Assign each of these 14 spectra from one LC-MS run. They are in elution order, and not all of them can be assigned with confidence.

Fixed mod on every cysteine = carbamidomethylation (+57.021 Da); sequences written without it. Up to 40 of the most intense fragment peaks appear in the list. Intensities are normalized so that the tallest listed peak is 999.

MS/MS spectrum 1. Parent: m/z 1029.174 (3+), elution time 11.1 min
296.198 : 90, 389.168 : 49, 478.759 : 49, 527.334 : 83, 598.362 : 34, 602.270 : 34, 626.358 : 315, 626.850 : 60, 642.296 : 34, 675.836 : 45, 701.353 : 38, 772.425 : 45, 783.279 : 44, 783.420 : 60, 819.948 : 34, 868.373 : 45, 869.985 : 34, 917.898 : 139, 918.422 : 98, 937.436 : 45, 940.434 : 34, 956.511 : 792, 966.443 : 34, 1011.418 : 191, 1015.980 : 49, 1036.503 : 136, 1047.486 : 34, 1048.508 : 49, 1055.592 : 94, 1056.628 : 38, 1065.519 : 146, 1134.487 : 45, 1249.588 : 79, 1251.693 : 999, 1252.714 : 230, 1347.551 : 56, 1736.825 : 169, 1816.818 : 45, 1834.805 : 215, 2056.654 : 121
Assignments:
296.198  internal-VPV
389.168  internal-TATD
478.759  y10++
527.334  y5
598.362  y6
626.358  y13++
772.425  y8
869.985  y18++
937.436  b10-H3PO4
956.511  y10
1036.503  b11-H3PO4
1055.592  y11
1134.487  b11
1249.588  b13-H3PO4
1251.693  y13
1736.825  b18-H3PO4
1816.818  b18-H2O
1834.805  b18
Proposed sequence: DLS[Phospho]PPSTADAVNVTATDVPVVPSSSAPGVVR
Reliability: leaning, 65%
Competing matches: DLSPPS[Phospho]TADAVNVTATDVPVVPSSSAPGVVR - doubtful, 15%; DLSPPST[Phospho]ADAVNVTATDVPVVPSSSAPGVVR - doubtful, 10%

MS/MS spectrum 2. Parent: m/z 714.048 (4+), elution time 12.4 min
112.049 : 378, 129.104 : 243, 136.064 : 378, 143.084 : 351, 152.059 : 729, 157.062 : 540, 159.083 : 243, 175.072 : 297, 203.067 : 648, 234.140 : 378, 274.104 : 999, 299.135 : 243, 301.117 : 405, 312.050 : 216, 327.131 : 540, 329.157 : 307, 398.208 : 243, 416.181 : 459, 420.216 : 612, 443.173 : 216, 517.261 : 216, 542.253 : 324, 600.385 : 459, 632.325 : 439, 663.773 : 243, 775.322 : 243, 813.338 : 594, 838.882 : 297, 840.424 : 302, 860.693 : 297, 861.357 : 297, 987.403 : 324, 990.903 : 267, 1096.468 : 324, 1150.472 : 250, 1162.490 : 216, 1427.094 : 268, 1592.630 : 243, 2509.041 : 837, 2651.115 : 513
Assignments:
129.104  y1-H2O
143.084  internal-AA
175.072  a2
203.067  b2
234.140  y2
274.104  b3
301.117  internal-AND
327.131  b4-H2O
416.181  b5
420.216  y3
775.322  y20+++
813.338  y21+++
860.693  y23+++
990.903  y17++
1096.468  y19-NH3++
1162.490  y20++
1427.094  precursor++
2509.041  y22
2651.115  y24
Proposed sequence: SDAAANDVETSGEHNRPDTSS[Phospho]PDWSK
Reliability: doubtful, 30%
Competing matches: SDAAANDVETS[Phospho]GEHNRPDTSSPDWSK - doubtful, 25%; SDAAANDVET[Phospho]SGEHNRPDTSSPDWSK - doubtful, 20%; SDAAANDVETSGEHNRPDTS[Phospho]SPDWSK - doubtful, 10%; something else - doubtful, 15%

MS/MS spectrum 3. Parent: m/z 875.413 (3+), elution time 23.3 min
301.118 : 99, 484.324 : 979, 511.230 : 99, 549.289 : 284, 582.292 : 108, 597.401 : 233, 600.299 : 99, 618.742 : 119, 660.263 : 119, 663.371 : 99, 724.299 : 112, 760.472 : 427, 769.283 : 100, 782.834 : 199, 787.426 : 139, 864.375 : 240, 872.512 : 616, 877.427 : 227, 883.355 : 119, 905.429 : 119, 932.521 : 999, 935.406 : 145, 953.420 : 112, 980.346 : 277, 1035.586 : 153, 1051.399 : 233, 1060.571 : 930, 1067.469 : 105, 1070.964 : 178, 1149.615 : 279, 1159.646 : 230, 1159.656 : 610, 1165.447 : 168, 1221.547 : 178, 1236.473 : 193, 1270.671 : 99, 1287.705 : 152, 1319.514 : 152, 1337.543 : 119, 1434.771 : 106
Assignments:
484.324  y4
597.401  y5
760.472  y6
787.426  y14++
932.521  y8
953.420  b10-H3PO4
980.346  b9
1051.399  b10
1060.571  y9
1067.469  b11-H3PO4
1159.646  y10
1165.447  b11
1236.473  b12
1270.671  y11-NH3
1287.705  y11
1319.514  b13-H2O
1337.543  b13
Proposed sequence: AGDST[Phospho]PEELANATQVQGDYLPIVR
Reliability: tentative, 60%
Competing matches: AGDS[Phospho]TPEELANATQVQGDYLPIVR - doubtful, 25%

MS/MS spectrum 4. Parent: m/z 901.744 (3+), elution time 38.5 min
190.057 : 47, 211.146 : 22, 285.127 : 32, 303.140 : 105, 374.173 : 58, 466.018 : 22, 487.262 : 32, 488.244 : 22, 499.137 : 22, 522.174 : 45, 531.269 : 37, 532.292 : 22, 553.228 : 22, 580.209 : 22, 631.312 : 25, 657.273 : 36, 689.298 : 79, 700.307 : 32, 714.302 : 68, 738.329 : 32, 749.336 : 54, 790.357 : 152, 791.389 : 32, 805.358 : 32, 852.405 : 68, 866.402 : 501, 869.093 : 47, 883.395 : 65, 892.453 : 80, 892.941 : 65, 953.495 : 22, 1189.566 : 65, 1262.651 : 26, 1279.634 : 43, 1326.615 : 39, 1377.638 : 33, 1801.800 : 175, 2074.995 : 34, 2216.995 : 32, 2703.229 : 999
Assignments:
285.127  b2-H2O
303.140  b2
374.173  b3
487.262  b4
531.269  y5
689.298  y12++
869.093  precursor-H3PO4+++
1189.566  b10
1279.634  y12-H3PO4
1326.615  b11
2074.995  b18-H3PO4
2216.995  y19
Proposed sequence: [Acetyl]-M[Oxidation]LAIFHEAFAHPPEELNS[Phospho]PASEK
Reliability: fairly confident, 85%
Competing matches: something else - doubtful, 15%

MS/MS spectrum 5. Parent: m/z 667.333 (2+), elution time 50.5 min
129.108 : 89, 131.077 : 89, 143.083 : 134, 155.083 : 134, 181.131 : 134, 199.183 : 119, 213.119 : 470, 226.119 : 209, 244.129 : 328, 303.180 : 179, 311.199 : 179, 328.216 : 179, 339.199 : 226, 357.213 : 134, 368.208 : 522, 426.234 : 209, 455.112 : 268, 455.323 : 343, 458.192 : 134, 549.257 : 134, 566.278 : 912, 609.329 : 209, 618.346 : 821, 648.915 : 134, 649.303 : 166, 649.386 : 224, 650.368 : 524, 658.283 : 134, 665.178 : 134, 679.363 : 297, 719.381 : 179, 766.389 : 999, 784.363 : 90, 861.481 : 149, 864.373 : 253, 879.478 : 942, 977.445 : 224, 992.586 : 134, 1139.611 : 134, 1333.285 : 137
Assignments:
143.083  b2
226.119  b3-H2O
244.129  b3
303.180  y2
339.199  b4-H2O
357.213  b4
566.278  y5-H3PO4
618.346  precursor-H3PO4++
679.363  y6-H3PO4
766.389  y7-H3PO4
864.373  y7
879.478  y8-H3PO4
977.445  y8
Proposed sequence: AATLLSLGS[Phospho]HQR
Reliability: confident, 99%

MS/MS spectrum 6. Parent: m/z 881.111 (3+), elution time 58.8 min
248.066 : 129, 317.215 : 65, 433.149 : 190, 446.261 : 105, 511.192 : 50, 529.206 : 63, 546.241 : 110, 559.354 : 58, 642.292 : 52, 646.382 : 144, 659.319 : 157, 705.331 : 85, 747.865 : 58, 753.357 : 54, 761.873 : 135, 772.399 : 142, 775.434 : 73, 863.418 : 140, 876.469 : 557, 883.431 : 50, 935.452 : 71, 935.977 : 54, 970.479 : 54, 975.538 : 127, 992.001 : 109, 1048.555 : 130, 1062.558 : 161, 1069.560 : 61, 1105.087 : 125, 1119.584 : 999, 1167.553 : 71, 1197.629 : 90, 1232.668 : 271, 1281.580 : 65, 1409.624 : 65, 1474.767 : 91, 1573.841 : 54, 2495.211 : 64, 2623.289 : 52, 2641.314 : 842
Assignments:
446.261  y4
646.382  y6
753.357  b13-NH3++
761.873  b13++
1119.584  y10
1281.580  b11
2495.211  b22
2641.314  precursor
Proposed sequence: KANAFQVS[Phospho]QNLLQEKESSLVEAK
Reliability: leaning, 70%
Competing matches: KANAFQVS[Phospho]QNLQLEKESSLVEAK - doubtful, 10%; KANAFQVS[Phospho]QLNLQEKESSLVEAK - doubtful, 5%

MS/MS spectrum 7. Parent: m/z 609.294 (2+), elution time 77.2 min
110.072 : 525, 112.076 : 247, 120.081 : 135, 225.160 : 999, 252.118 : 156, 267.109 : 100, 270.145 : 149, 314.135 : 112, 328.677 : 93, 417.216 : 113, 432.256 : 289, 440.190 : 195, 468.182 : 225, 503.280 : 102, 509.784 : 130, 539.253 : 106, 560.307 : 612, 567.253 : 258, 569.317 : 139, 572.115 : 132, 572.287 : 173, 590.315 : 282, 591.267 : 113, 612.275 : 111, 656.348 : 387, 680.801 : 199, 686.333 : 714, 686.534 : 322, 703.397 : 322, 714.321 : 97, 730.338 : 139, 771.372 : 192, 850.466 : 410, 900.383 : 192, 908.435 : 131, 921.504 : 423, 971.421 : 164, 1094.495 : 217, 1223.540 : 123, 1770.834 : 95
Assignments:
120.081  imm F
270.145  b3
417.216  b4
503.280  y5-H3PO4
509.784  y10-H3PO4++
560.307  precursor-H3PO4++
590.315  y6-H3PO4
703.397  y7-H3PO4
850.466  y8-H3PO4
921.504  y9-H3PO4
Proposed sequence: TPAFLSSSLS[Phospho]K
Reliability: leaning, 65%
Competing matches: TPAFLSS[Phospho]SLSK - doubtful, 20%; TPAFLSSS[Phospho]LSK - doubtful, 10%; TPAFLS[Phospho]SSLSK - doubtful, 5%

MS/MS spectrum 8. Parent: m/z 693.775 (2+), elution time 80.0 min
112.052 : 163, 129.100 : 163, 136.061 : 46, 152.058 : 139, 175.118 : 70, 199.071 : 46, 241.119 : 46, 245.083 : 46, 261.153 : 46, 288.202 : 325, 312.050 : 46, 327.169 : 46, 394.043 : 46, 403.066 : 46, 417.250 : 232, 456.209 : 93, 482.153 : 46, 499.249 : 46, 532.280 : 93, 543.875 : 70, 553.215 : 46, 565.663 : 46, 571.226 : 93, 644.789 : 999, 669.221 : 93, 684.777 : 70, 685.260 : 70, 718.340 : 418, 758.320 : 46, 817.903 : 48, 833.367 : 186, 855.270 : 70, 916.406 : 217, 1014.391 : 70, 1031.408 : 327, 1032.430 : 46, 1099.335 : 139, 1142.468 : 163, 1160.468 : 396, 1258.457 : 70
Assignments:
175.118  y1
241.119  b2-NH3
288.202  y2
417.250  y3
456.209  b4-H3PO4
532.280  y4
571.226  b5-H3PO4
644.789  precursor-H3PO4++
669.221  b5
684.777  precursor-H2O++
685.260  precursor-NH3++
718.340  y6
833.367  y7
855.270  b7
916.406  y8-H3PO4
1014.391  y8
1031.408  y9-H3PO4
1099.335  b9
1160.468  y10-H3PO4
1258.457  y10
Proposed sequence: KEDT[Phospho]DGEDEIR
Reliability: confident, 99%

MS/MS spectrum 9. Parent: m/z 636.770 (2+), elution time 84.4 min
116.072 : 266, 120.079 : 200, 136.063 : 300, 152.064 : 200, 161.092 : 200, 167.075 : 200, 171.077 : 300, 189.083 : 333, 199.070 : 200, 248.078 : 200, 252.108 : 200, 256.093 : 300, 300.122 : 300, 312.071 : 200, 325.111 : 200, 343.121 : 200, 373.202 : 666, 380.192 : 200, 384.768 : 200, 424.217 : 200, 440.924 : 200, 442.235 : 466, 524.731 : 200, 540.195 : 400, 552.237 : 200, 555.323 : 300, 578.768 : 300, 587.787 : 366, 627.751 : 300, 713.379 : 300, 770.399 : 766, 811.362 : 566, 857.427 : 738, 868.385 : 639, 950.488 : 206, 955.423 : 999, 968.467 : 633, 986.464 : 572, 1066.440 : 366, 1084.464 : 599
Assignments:
161.092  a2
171.077  b2-H2O
189.083  b2
300.122  b3-H2O
373.202  y3
442.235  y4-H3PO4
555.323  y5-H3PO4
587.787  precursor-H3PO4++
713.379  y7-H3PO4
770.399  y8-H3PO4
811.362  y7
857.427  y9-H3PO4
868.385  y8
955.423  y9
986.464  y10-H3PO4
1066.440  y10-H2O
1084.464  y10
Proposed sequence: TSESGSALS[Phospho]PEK
Reliability: confident, 99%

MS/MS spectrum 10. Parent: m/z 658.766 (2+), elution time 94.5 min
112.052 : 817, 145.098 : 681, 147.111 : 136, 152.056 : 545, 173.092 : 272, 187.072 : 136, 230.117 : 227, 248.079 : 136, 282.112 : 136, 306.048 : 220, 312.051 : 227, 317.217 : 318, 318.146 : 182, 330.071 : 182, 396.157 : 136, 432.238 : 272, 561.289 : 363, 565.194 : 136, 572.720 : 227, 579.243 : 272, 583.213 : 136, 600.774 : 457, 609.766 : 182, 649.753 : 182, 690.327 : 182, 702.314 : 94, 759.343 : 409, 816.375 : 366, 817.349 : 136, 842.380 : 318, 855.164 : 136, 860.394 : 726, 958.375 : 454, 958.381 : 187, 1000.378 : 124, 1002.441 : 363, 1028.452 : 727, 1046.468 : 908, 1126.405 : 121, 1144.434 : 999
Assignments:
145.098  a2
147.111  y1
173.092  b2
187.072  internal-GE
230.117  b3
317.217  y3
432.238  y4
561.289  y5
572.720  y10++
609.766  precursor-H3PO4++
649.753  precursor-H2O++
690.327  y6
759.343  y7-H3PO4
860.394  y8-H3PO4
958.375  y8
1046.468  y10-H3PO4
1144.434  y10
Proposed sequence: TAGETS[Phospho]EEDGLK
Reliability: fairly confident, 90%
Competing matches: TAGET[Phospho]SEEDGLK - doubtful, 10%

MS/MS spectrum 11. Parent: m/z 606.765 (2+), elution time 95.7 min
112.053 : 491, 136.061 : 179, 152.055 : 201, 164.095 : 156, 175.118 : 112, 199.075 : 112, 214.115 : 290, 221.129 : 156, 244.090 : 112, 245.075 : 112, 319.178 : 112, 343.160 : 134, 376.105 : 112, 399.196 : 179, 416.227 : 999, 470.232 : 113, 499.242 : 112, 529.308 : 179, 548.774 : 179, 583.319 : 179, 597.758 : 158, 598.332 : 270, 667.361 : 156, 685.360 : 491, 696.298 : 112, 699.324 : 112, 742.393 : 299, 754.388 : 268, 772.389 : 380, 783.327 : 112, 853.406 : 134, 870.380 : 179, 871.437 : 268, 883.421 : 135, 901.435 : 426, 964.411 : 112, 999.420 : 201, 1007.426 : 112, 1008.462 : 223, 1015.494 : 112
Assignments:
175.118  y1
214.115  b2
244.090  internal-NE
319.178  y3
343.160  b3
399.196  y4-NH3
416.227  y4
529.308  y5
597.758  precursor-H2O++
598.332  y6-H3PO4
685.360  y7-H3PO4
696.298  y6
699.324  b7-H3PO4
772.389  y8-H3PO4
783.327  y7
853.406  b9-H3PO4
870.380  y8
901.435  y9-H3PO4
999.420  y9
1015.494  y10-H3PO4
Proposed sequence: VNESSS[Phospho]LPGSR
Reliability: confident, 98%

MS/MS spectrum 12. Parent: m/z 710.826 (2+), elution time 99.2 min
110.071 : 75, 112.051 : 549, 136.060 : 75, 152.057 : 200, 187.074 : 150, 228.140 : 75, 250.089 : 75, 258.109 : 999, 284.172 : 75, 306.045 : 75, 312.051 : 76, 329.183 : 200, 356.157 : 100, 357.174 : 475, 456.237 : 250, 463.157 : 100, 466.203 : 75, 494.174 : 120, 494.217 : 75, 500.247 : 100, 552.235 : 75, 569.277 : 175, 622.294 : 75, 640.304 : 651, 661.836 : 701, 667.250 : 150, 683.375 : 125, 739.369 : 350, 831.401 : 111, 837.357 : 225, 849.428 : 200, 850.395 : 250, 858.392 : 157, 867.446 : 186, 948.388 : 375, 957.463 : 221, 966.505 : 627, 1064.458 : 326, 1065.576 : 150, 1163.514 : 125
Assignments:
110.071  imm H
187.074  b2
258.109  b3
284.172  y2
329.183  a4
357.174  b4
456.237  b5
500.247  y4
569.277  y5-H3PO4
640.304  y6-H3PO4
661.836  precursor-H3PO4++
667.250  y5
683.375  b7
739.369  y7-H3PO4
837.357  y7
867.446  y8-H3PO4
948.388  y8-NH3
966.505  y9-H3PO4
1064.458  y9
1065.576  y10-H3PO4
Proposed sequence: DAAVVQVAS[Phospho]SEHK
Reliability: fairly confident, 95%
Competing matches: DAAVVQVASS[Phospho]EHK - doubtful, 5%

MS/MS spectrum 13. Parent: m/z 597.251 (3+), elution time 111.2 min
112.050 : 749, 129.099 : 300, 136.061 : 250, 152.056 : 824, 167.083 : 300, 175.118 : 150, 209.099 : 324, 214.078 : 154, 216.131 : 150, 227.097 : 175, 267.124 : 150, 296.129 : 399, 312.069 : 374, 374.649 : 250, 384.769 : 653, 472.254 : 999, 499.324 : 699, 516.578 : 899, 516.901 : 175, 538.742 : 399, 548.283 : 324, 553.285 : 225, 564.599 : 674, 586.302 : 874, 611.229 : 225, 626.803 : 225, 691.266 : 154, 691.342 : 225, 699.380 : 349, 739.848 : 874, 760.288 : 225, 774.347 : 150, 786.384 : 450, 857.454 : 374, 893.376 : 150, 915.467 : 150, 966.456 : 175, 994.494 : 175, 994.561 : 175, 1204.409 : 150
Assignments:
175.118  y1
214.078  b3-H3PO4
472.254  y4
564.599  precursor-H3PO4+++
586.302  y5
626.803  y11++
699.380  y6
739.848  y13++
774.347  y14-H3PO4++
857.454  y8
994.494  y9
Proposed sequence: SGS[Phospho]PEEEHASINPAER
Reliability: leaning, 80%
Competing matches: S[Phospho]GSPEEEHASINPAER - doubtful, 20%

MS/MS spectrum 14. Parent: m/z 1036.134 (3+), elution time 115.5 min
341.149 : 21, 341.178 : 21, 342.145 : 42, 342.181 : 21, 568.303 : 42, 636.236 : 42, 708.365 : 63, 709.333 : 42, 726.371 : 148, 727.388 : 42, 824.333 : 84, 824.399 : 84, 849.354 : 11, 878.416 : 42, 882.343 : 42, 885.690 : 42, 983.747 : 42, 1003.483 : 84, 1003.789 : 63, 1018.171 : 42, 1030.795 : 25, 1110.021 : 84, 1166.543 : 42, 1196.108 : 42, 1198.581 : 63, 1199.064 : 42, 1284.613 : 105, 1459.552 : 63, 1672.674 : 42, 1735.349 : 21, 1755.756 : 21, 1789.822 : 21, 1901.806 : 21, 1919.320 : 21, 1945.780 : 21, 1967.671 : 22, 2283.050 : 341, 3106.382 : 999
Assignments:
341.178  b4-H3PO4
342.181  y3-NH3
709.333  y14-NH3++
726.371  b8-H3PO4
824.333  b8
824.399  y16++
1003.483  precursor-H3PO4+++
1198.581  y22++
1459.552  b13
1672.674  b15
2283.050  y21
Proposed sequence: ASLS[Phospho]TGNIPEM[Oxidation]FDGRPSFTEGSGLEASPR
Reliability: doubtful, 30%
Competing matches: AS[Phospho]LSTGNIPEM[Oxidation]FDGRPSFTEGSGLEASPR - doubtful, 20%; ASLST[Phospho]GNIPEM[Oxidation]FDGRPSFTEGSGLEASPR - doubtful, 10%; something else - tentative, 40%

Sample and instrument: Organism of origin: Arabidopsis thaliana. The study examines how the Raf-like kinases Raf36 and Raf22, which act downstream of SnRK2 kinases, shape abscisic acid (ABA) signalling in Arabidopsis. Phosphoproteomes of wild-type and raf22raf36-1 double mutant plants were compared to find proteins phosphorylated downstream of these kinases. Phosphopeptide-enriched protein digests from Arabidopsis plants analysed by LC-MS/MS on a TripleTOF 5600. The digestion used trypsin. Run on TripleTOF 5600.